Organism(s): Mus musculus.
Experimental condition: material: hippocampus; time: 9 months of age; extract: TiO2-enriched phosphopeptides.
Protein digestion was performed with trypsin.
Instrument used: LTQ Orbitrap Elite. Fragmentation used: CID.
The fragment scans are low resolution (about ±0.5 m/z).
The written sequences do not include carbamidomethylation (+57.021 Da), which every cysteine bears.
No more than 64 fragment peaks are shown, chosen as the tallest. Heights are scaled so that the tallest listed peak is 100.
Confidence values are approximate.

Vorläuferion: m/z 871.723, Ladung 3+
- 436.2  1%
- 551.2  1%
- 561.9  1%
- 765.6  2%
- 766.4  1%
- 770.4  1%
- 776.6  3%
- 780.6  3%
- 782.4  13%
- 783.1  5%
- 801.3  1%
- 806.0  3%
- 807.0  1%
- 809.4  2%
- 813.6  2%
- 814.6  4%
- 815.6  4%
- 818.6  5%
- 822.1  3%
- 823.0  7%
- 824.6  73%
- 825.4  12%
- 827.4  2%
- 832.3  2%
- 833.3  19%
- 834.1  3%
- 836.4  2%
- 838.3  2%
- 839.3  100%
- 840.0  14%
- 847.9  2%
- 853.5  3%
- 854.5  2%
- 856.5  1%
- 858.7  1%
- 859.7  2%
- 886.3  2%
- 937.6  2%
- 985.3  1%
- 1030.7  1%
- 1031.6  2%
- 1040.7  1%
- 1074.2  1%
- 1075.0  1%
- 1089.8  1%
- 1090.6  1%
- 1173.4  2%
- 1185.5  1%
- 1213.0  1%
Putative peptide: TS[Phospho]PTSGEGTRPGGIIHVYGDDSSDK (prob. 65%); alternatively TSPT[Phospho]SGEGTRPGGIIHVYGDDSSDK (prob. 10%); alternatively TSPTS[Phospho]GEGTRPGGIIHVYGDDSSDK (prob. 10%); alternatively T[Phospho]SPTSGEGTRPGGIIHVYGDDSSDK (prob. 10%)
Same sequence; the site is what is uncertain.
Measured neutral mass: 2612.147 Da
Peak labels (best match): 780.6 y15^2; 782.4 y23^3; 838.3 y24^3; 839.3 precursor-H3PO4^3